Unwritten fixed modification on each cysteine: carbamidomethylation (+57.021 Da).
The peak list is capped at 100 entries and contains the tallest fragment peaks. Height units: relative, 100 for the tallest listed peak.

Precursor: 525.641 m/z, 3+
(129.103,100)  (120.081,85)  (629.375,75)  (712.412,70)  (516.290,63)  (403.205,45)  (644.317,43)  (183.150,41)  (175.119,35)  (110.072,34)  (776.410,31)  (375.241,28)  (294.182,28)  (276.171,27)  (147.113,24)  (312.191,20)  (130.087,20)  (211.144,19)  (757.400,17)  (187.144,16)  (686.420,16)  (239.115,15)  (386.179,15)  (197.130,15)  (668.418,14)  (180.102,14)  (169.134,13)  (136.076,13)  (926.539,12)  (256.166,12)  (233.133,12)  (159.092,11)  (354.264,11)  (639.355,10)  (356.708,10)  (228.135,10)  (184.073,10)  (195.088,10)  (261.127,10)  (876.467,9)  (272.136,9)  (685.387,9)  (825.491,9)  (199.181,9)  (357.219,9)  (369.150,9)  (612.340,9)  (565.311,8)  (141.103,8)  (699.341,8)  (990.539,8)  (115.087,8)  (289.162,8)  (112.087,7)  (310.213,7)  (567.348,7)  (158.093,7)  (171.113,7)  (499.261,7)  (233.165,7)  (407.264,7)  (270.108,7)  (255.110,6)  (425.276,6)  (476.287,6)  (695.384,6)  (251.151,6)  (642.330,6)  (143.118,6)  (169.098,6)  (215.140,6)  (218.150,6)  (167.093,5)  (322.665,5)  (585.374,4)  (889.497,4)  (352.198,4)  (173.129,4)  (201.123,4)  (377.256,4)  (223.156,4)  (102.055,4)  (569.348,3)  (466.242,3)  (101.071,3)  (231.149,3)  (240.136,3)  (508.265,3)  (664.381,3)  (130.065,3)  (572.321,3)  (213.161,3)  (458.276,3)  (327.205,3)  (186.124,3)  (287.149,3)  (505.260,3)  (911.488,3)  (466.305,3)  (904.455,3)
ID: FKVPITIM[Oxidation]LINNR (0.99)
Mods: oxidation on M8; Monoisotopic mass: 1573.9014 Da; Share of listed intensity explained: 47%; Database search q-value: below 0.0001; From protein: Pyruvate decarboxylase (cfp, P33287); Organism: Neurospora crassa
Assignments: R-NH3 immonium at 112.087, F immonium at 120.081, y1-NH3 at 158.093, y1 at 175.119, b4-NH3++ at 228.135, y2-NH3 at 272.136, b2 at 276.171, y2 at 289.162, internal PIT-H2O at 294.182, internal VPI at 310.213, internal PIT at 312.191, b3 at 375.241, y3-NH3 at 386.179, y3 at 403.205, internal PITI at 425.276, y4-NH3 at 499.261, y4 at 516.290, b5 at 585.374, y5-NH3 at 612.340, y5 at 629.375, b6-H2O at 668.418, b6 at 686.420, y6-CH4SO at 712.412, y6 at 776.410, y7-CH4SO at 825.491, y7 at 889.497, y8-CH4SO at 926.539, y8 at 990.539

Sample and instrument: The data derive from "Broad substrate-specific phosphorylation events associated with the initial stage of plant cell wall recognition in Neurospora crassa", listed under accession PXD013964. Species sampled: Neurospora crassa. Conditions of this sample: strain: FGSC 2489; genotype: wild type; medium: Vogel's salts, pre-grown on 2% sucrose; treatment: cellobiose; dose: 0.5%; time: 2 minute. The protease here was trypsin. Instrument for these spectra: Q Exactive.